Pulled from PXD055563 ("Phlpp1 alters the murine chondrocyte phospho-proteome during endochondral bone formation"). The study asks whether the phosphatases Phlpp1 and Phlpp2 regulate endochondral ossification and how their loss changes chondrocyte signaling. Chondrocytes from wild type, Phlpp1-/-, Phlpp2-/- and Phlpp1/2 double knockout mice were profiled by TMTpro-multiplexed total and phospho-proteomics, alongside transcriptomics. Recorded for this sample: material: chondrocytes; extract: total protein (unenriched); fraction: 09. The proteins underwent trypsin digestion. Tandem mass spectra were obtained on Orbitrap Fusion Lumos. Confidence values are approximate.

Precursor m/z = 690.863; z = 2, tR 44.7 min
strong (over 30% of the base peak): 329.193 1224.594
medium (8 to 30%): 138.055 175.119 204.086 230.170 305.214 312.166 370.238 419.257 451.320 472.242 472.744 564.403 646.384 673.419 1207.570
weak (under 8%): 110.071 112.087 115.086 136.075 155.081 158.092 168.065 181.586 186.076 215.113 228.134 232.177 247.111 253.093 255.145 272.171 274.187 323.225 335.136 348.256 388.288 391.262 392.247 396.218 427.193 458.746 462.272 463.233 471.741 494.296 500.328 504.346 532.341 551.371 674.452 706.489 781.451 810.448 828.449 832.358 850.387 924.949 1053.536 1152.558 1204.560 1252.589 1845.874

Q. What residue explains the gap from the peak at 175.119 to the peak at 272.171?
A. Difference 97.052, in line with proline (P) (residue mass 97.053).

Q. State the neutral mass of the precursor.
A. From (m/z − 1.00728) × 2 we get 1379.711 Da.

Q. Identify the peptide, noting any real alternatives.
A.
* (tmtpro)-NINYQDGPR | 99%

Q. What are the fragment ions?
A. 112.087 = imm R-NH3, 136.075 = imm Y, 158.092 = y1-NH3, 175.119 = y1, 255.145 = y2-NH3, 272.171 = y2, 305.214 = cleaved tag, 312.166 = y3-NH3, 329.193 = y3, 391.262 = a1, 419.257 = b1, 427.193 = y4-NH3, 504.346 = a2, 532.341 = b2, 646.384 = b3, 832.358 = y7-NH3

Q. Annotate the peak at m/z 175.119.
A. At m/z 175.119: y1, corresponding to the last residue (R), charge 1+.